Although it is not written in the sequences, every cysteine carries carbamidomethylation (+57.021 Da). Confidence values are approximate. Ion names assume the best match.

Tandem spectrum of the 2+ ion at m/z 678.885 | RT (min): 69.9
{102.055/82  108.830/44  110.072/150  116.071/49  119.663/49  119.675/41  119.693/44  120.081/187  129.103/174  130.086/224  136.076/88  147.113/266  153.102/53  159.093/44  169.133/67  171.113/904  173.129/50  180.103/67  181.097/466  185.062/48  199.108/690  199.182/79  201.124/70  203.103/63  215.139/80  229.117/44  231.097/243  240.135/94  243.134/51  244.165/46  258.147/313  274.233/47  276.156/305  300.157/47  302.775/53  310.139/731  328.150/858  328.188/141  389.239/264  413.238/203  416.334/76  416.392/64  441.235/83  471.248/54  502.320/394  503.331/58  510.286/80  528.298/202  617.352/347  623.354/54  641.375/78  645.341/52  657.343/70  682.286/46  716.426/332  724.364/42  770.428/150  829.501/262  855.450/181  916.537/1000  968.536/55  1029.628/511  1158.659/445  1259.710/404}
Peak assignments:
| m/z | ion |
|---|---|
| 147.113 | y1 |
| 276.156 | y2 |
| 389.239 | y3 |
| 502.320 | y4 |
| 617.352 | y5 |
| 716.426 | y6 |
| 829.501 | y7 |
| 916.537 | y8 |
| 1029.628 | y9 |
| 1158.659 | y10 |
| 1259.710 | y11 |
| 199.108 | b2 |
| 328.150 | b3 |
| 441.235 | b4 |
| 855.450 | b8 |
| 968.536 | b9 |
| 129.103 | y1-H2O |
| 130.086 | y1-NH3 |
| 258.147 | y2-H2O |
| 181.097 | b2-H2O |
| 310.139 | b3-H2O |
| 171.113 | a2 |
| 300.157 | a3 |
| 413.238 | a4 |
| 173.129 | internal-IS-CO |
| 201.124 | internal-IS |
| 203.103 | internal-TE-CO |
| 215.139 | internal-EI-CO |
| 229.117 | internal-DL |
| 231.097 | internal-TE |
| 243.134 | internal-EI |
| 328.188 | internal-LVD |
| 471.248 | internal-DLIE |
| 102.055 | imm(E) |
What it could be:
1. PTEISLVDLIEK	0.99
Formula: C61H105N13O21; Cleavages seen: 11 of 11; Protein match: Zinc finger CCCH domain-containing protein 15 homolog (CG8635, Q7JWR9); Precursor neutral mass: 1355.755 Da; Order not fixed by the main ion series: none

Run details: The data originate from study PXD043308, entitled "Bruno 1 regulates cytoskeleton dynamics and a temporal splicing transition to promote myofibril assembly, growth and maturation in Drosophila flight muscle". The sample material stems from Drosophila melanogaster. Conditions of this sample: material: flight muscle. The digest was prepared with trypsin. Spectra were recorded on Q Exactive HF using HCD fragmentation.